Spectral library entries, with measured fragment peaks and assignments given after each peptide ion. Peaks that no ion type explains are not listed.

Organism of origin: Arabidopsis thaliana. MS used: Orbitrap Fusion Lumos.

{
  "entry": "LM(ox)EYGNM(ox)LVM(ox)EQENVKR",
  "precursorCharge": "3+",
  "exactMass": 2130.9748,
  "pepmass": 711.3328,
  "mz": [136.076, 175.119, 197.129, 249.090, 259.075, 261.127, 277.086, 303.214, 326.172, 390.170, 440.149, 516.326, 525.258, 553.232, 574.790, 645.369, 672.852, 673.640, 690.000, 704.852, 705.351, 724.297, 729.872, 758.383, 761.873, 773.428, 790.384, 807.335, 839.915, 871.331, 871.915, 902.471, 904.436, 920.422, 927.430, 936.437, 977.953, 984.417, 985.509, 1009.956, 1032.481, 1049.506, 1084.581, 1148.575, 1261.658],
  "intensity": [14, 40, 36, 9, 8, 85, 29, 22, 14, 48, 11, 23, 25, 9, 15, 28, 12, 12, 38, 11, 11, 23, 10, 54, 15, 35, 69, 14, 53, 30, 72, 53, 94, 9, 44, 96, 22, 12, 65, 16, 10, 100, 24, 46, 16],
  "label": ["imm. Y", "y1", "b2-CH4SO", "M(ox)E-CO internal", "M(ox)E-H2O internal", "b2", "M(ox)E internal", "y2", "b3-CH4SO", "b3", "M(ox)EY internal", "y4", "y8++", "b4", "y9++", "y5", "y11-CH4SO++", "y16+++", "precursor-CH4SO+++", "y11++", "y11++ iso1", "b6", "y12-CH4SO++", "y13-CH4SO++", "y12++", "y6", "y13++", "b7-CH4SO", "y14-CH4SO++", "b7", "y14++", "y7", "y15-CH4SO++", "b8-CH4SO", "y15-H2O++", "y15++", "y16-CH4SO++", "b8", "y8-CH4SO", "y16++", "y8-NH3", "y8", "y9-CH4SO", "y9", "y10"]
}
Est. probability: 0.99

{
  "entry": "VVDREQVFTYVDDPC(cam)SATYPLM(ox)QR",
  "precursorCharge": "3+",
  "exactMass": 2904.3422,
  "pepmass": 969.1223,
  "mz": [120.081, 136.076, 175.119, 230.096, 235.145, 237.124, 258.091, 263.139, 265.118, 303.178, 330.678, 345.122, 416.161, 450.214, 493.195, 528.777, 537.784, 596.352, 610.309, 660.350, 670.311, 727.376, 759.417, 798.450, 823.415, 826.443, 860.460, 924.462, 931.497, 973.513, 995.500, 1018.539, 1056.557, 1074.558, 1082.529, 1237.624, 1242.560, 1275.615, 1321.606, 1336.693, 1339.615, 1451.718, 1566.744, 1569.668],
  "intensity": [6, 29, 4, 9, 4, 6, 14, 4, 5, 7, 8, 6, 4, 4, 4, 11, 4, 24, 6, 100, 35, 9, 10, 5, 28, 26, 11, 38, 5, 23, 15, 8, 10, 24, 21, 26, 8, 13, 5, 18, 24, 15, 50, 8],
  "label": ["imm. F", "imm. Y", "y1", "PC(cam)-CO internal", "YV-CO internal", "TY-CO internal", "PC(cam) internal", "YV internal", "TY internal", "y2", "y5++", "PC(cam)S internal", "PC(cam)SA internal", "y3", "YVDD internal", "b9-H2O++", "b9++", "y5-CH4SO", "b10-H2O++", "y5", "y11++", "b6", "y6-CH4SO", "a7", "y6", "b7", "y7-CH4SO", "y7", "y8-CH4SO", "b8", "y8", "y9-CH4SO", "b9-H2O", "b9", "y9", "b10", "y10", "y11-CH4SO", "y11-H2O", "b11", "y11", "b12", "b13", "y13"]
}
Est. probability: 0.99

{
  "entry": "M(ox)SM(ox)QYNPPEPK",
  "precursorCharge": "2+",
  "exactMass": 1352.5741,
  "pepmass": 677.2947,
  "mz": [129.103, 136.076, 147.113, 207.080, 226.154, 235.074, 244.166, 276.100, 318.112, 324.155, 355.198, 382.110, 470.262, 510.168, 549.302, 567.314, 609.235, 645.297, 673.233, 681.357, 723.276, 787.277, 844.420, 955.455, 972.481, 1119.516, 1206.543],
  "intensity": [23, 17, 8, 7, 6, 14, 49, 5, 7, 12, 6, 13, 13, 11, 6, 100, 5, 12, 10, 26, 6, 12, 24, 6, 18, 7, 5],
  "label": ["y1-H2O", "imm. Y", "y1", "a2", "y2-H2O", "b2", "y2", "M(ox)Q internal", "b3-CH4SO", "PPE internal", "y3-H2O", "b3", "y4", "b4", "y5-H2O", "y5", "b5-CH4SO", "precursor-CH4SO++", "b5", "y6", "b6-CH4SO", "b6", "y7", "y8-NH3", "y8", "y9", "y10"]
}
Est. probability: 0.99

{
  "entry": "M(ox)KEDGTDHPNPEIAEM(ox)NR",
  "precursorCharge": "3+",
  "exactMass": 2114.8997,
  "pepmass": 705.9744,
  "mz": [110.072, 175.119, 184.108, 212.103, 212.140, 227.103, 276.138, 405.181, 465.685, 488.233, 520.208, 565.238, 571.233, 593.781, 636.275, 684.274, 684.641, 699.977, 700.301, 749.361, 793.301, 798.855, 824.368, 856.370, 866.366, 878.402, 888.894, 911.462, 911.886, 912.375, 920.893, 930.363, 975.458, 1089.495, 1122.552, 1186.555],
  "intensity": [32, 18, 18, 37, 30, 12, 27, 16, 15, 38, 15, 17, 49, 39, 34, 17, 78, 19, 33, 25, 15, 24, 17, 41, 28, 14, 34, 47, 21, 16, 72, 39, 100, 16, 17, 32],
  "label": ["imm. H", "y1", "PN-CO internal", "PN internal", "b2-CH4SO", "PE internal", "b2", "b3", "b8++", "y8++", "b4", "y4", "b10++", "y10++", "y5", "b12++", "precursor-CH4SO+++", "precursor-H2O+++", "precursor-NH3+++", "y6", "b7", "y14++", "y15-CH4SO++", "y15++", "b8-CH4SO", "y7", "y16-CH4SO++", "y8-CH4SO", "y16-H2O++", "y16-H2O++ iso1", "y16++", "b8", "y8", "y9", "y10-CH4SO", "y10"]
}
Est. probability: 0.99